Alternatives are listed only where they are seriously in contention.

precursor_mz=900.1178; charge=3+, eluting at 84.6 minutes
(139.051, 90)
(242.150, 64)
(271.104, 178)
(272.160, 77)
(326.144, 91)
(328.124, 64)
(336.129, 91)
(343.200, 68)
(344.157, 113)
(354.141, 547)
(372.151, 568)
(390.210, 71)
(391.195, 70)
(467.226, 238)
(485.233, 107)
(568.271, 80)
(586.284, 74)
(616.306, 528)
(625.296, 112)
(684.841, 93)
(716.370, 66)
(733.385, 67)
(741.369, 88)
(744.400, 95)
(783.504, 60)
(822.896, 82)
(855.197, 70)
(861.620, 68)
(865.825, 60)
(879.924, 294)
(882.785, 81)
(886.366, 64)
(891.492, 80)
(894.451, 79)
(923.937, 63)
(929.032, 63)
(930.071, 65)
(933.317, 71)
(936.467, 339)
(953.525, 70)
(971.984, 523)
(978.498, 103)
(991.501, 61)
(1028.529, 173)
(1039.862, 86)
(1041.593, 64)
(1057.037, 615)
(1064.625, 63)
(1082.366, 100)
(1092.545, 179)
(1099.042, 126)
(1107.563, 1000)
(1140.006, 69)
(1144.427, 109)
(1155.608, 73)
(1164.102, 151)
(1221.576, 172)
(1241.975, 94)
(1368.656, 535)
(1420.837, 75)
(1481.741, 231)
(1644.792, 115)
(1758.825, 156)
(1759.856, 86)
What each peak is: 139.051 is b(2)-H2O; 242.150 is GLA internal; 271.104 is b(3); 272.160 is LTG internal; 343.200 is TGLA internal; 344.157 is a(4); 354.141 is b(4)-H2O; 372.151 is b(4); 390.210 is y(4); 391.195 is LNY internal; 467.226 is b(5)-H2O; 485.233 is b(5); 568.271 is b(6)-H2O; 586.284 is b(6); 616.306 is y(6); 625.296 is b(7)-H2O; 741.369 is y(13)++; 744.400 is y(7); 822.896 is y(14)++; 879.924 is y(15)++; 894.451 is prec-NH3+++; 936.467 is y(16)++; 971.984 is y(17)++; 978.498 is y(9); 1028.529 is y(18)++; 1057.037 is y(19)++; 1092.545 is y(10); 1099.042 is y(20)-NH3++; 1107.563 is y(20)++; 1164.102 is y(21)++; 1221.576 is y(11); 1368.656 is y(12); 1481.741 is y(13); 1644.792 is y(14); 1758.825 is y(15)
Hits:
- (+42.01)-GGNTLTGLALNYIFENSFKPEAGSR - very high, 99%
PTMs: acetylation on the N-terminus; Chemical formula: C120H184N32O39; Monoisotopic mass: 2697.3398 Da; Precursor mass error: -3.1 ppm; Share of listed intensity explained: 79%; Bonds covered: 17 of 24; Protein match: Collagen alpha-1(XIV) chain (COL14A1, Q05707); Species: Homo sapiens; Precursor neutral mass: 2697.332 Da; Stretches of unproven order: G1-N3, S17-F18, P20-E21, A22-R25

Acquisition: Sample from Homo sapiens. Digest: trypsin. Acquired with HCD fragmentation.